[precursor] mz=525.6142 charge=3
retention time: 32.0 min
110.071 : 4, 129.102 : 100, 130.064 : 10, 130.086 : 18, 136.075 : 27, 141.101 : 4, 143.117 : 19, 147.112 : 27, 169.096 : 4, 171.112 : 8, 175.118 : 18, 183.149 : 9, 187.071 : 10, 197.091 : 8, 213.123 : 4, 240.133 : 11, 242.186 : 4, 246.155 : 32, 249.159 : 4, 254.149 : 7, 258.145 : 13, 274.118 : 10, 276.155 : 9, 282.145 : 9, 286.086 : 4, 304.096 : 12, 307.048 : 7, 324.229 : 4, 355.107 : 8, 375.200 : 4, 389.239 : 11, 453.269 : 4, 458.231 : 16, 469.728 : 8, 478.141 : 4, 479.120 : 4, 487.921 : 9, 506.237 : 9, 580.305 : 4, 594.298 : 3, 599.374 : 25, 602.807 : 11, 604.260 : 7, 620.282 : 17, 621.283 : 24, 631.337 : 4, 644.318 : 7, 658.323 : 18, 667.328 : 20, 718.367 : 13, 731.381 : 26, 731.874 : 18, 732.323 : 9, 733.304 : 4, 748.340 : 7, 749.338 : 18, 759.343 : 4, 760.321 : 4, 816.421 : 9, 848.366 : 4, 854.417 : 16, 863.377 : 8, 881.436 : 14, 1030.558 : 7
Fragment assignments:
m/z 129.102: y1-H2O
m/z 147.112: y1
m/z 731.381: y11²⁺
m/z 599.374: y5
m/z 667.328: y10²⁺
m/z 658.323: y10-H2O²⁺
m/z 130.086: y1-NH3
m/z 258.145: y2-H2O
m/z 389.239: y3
m/z 602.807: y9²⁺
m/z 276.155: y2
m/z 487.921: y11³⁺
m/z 1030.558: y8
m/z 324.229: internal-PLL
m/z 453.269: internal-PLLE
m/z 848.366: b6
m/z 242.186: b2
m/z 478.141: internal-EC[+71.0371]C[+71.0371]
m/z 594.298: y9-NH3²⁺
Top hit: LKEC[+71.0371]C[+71.0371]EKPLLEK (99%)
Precursor error: -0.0 ppm | Explained intensity: 41% | Bond coverage: 9 of 11 | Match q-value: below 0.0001 | Source protein: Albumin (ALB, P02768) | Residues: 299-310 | Species: Homo sapiens | Order not fixed by the main ion series: C5-E6, P8-L9
Likely also present: EGLQNMEAR, charge 2, m/z 524.25; its peaks: y1 175.118, b2 187.071, y2 246.155, y3 375.200, y4 506.237, y5 620.282, y6 748.340

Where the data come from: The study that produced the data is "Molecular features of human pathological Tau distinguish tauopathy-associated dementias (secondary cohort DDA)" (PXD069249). Sampled organism(s): Homo sapiens. Conditions of this sample: material: brain tissue, Brodmann area 39; extract: sarkosyl-insoluble fraction; clinical group: corticobasal degeneration. Proteins were subjected to digestion with trypsin. Fragmentation was carried out by HCD, with Q Exactive HF as the instrument.